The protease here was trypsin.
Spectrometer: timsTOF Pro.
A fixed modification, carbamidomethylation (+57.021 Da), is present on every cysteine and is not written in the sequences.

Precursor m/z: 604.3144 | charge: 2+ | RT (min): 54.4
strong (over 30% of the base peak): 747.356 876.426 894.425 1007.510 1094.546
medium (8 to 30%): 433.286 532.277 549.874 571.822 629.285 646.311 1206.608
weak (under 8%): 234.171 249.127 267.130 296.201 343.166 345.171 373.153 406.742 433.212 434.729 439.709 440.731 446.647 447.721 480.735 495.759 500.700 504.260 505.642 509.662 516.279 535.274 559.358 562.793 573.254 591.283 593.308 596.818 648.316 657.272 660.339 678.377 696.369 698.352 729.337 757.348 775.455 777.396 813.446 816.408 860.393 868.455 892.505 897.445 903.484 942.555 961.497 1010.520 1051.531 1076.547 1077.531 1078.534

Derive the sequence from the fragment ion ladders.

The neutral mass of the precursor (m/z 604.3144, 2+) is 1206.614 Da.

y series, read from the C-terminus, beginning at water plus a proton (19.018):
y ion 433.212: +414.194 = a stretch that the mass alone does not identify
y ion 532.277: +99.065 = V
y ion 646.311: +114.034 = N
y ion 747.356: +101.045 = T
y ion 894.425: +147.069 = F
y ion 1007.510: +113.085 = L/I
y ion 1094.546: +87.036 = S
Subtracting the last y ion from MH+: 113.08 = L/I

That gives LSLFTNV[414.194 Da]; these steps do not settle the rest. L stands for leucine or isoleucine, which have the same mass.

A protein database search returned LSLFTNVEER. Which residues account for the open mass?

414.194 Da is EER, whose residues add up to 414.186.
Peptide mass: 1206.624 Da (calculated).

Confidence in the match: almost certain
Ion assignments:
433.212: y3+
532.277: y4+
646.311: y5+
747.356: y6+
894.425: y7+
447.721: y7++
1007.510: y8+
504.260: y8++
1094.546: y9+
629.285: y5-NH3+
876.426: y7-H2O+
1076.547: y9-H2O+
1077.531: y9-NH3+
296.201: b3-H2O+
1078.534: y9-NH3+ isotope